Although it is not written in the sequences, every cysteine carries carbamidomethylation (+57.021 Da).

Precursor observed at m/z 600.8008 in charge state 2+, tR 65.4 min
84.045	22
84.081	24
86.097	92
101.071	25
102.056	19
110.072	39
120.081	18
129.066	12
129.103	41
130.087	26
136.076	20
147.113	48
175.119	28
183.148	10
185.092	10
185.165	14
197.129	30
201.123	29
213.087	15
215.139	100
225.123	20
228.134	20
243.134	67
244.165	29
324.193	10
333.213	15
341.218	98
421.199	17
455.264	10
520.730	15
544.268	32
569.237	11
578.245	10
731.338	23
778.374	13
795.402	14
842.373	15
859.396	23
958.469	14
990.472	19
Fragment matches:
immonium E-H2O: 84.045
immonium K-NH3: 84.081
immonium L/I: 86.097
immonium Q: 101.071
a1: 102.056
y1-H2O: 129.103
y1-NH3: 130.087
y1: 147.113
a2: 215.139
b2-H2O: 225.123
internal VQ: 228.134
b2: 243.134
y2: 244.165
b3-H2O: 324.193
y3: 341.218
y7-H2O++: 421.199
y4: 455.264
y6: 731.338
y7-CH4SO: 795.402
b7-H2O: 842.373
y7: 859.396
y8: 958.469
Match: ELVQEM[+15.9949]NPPK (confidence 99%)
Modifications: oxidation on M6
Formula: C51H85N13O18S
Bond coverage: 7 of 9
Protein: Myosin-4 (unc-54, P02566)
Position in protein: 70-79
Organism: Caenorhabditis elegans
Observed mass: 1199.587 Da
Residues the ladder does not order: E1-L2, E5-M6

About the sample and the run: The study's record names Caenorhabditis elegans and Homo sapiens. The proteins had been digested by trypsin. Mass spectrometer: Q Exactive HF. Fragmentation method: HCD.